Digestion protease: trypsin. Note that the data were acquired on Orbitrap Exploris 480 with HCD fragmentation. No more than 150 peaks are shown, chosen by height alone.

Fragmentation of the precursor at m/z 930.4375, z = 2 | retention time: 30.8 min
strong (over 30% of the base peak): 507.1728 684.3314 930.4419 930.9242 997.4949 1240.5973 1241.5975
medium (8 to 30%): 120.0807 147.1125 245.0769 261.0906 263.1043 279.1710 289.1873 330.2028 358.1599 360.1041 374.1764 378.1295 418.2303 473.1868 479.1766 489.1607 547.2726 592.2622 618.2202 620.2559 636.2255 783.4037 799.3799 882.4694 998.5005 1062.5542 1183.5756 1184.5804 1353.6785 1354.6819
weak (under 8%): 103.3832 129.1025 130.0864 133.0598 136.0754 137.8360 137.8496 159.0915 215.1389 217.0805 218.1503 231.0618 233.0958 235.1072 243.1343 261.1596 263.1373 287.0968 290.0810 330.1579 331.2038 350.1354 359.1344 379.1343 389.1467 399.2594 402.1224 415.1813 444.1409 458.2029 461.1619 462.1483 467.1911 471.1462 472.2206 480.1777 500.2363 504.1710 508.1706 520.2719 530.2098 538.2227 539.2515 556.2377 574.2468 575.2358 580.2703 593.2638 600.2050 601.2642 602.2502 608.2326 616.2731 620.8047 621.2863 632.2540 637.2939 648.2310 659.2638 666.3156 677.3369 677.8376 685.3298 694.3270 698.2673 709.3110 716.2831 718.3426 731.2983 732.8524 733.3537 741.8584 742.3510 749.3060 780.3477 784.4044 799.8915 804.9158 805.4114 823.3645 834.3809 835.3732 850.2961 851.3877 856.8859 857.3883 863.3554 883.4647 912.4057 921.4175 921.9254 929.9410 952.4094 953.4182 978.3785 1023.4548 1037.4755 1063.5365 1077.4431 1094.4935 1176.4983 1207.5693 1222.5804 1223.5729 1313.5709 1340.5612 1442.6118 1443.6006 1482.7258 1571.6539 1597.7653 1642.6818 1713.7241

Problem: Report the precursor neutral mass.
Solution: The value is 1858.860 Da, the product of (m/z − 1.00728) and 2.

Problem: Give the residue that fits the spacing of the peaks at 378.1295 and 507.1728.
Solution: The observed gap, 129.0433, agrees with the residue mass of glutamate (E), 129.0426.

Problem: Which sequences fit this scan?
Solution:
1. FDDELGWDVVHEEAAK: 90%

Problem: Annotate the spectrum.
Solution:
mz,ion
1240.60,y_11
997.49,y_9
684.33,y_6
507.17,b_4
1241.60,y_11 M+1
1183.58,y_10
378.13,b_3
783.40,y_7
1353.68,y_12
882.47,y_8
120.08,F immonium
998.50,y_9 M+1
547.27,y_5
245.08,internal DE
479.18,a_4
360.10,internal DDE
592.26,a_5
799.38,y_14++
1184.58,y_10 M+1
620.26,b_5
1354.68,y_12 M+1
358.16,internal DEL
489.16,b_4-H2O
147.11,y_1
473.19,internal DDEL
263.10,b_2
418.23,y_4
289.19,y_3
620.80,y_11++
921.42,parent-H2O++
129.10,y_1-H2O
677.34,y_12++
218.15,y_2
921.93,parent-H2O++ M+1
685.33,y_6 M+1
784.40,y_7 M+1
235.11,a_2
863.36,b_7
1222.58,y_11-H2O
732.85,y_13-H2O++
741.86,y_13++
856.89,y_15++
243.13,internal EL
159.09,W immonium
978.38,b_8
1077.44,b_9
666.32,y_6-H2O
677.84,y_12++ M+1
857.39,y_15++ M+1
1313.57,b_11
883.46,y_8 M+1
1571.65,b_13
1713.72,b_15
1442.61,b_12
602.25,b_5-H2O
1642.68,b_14
659.26,b_6-H2O
467.19,internal HEEA
359.13,internal GWD
231.06,internal DD
350.14,a_3
130.09,y_1-NH3
1597.77,y_14
472.22,internal LGWD
379.13,b_3 M+1
1482.73,y_13
593.26,a_5 M+1
217.08,internal DE-CO
733.35,y_13-H2O++ M+1
415.18,internal DELG
215.14,internal EL-CO
480.18,a_4 M+1
458.20,internal GWDV

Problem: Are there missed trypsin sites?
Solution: No, none.

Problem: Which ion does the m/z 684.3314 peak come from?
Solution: The peak at m/z 684.3314 comes from y_6, that is, the last 6 residues (HEEAAK), charge 1+.

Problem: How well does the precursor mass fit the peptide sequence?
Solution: Error in ppm: +12.4 (calculated m/z 930.4260).

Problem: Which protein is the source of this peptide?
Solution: Flavorubredoxin (SAMN02745219_01640, A0A1M6G5M6, Desulfofundulus thermosubterraneus), residues 175 to 190.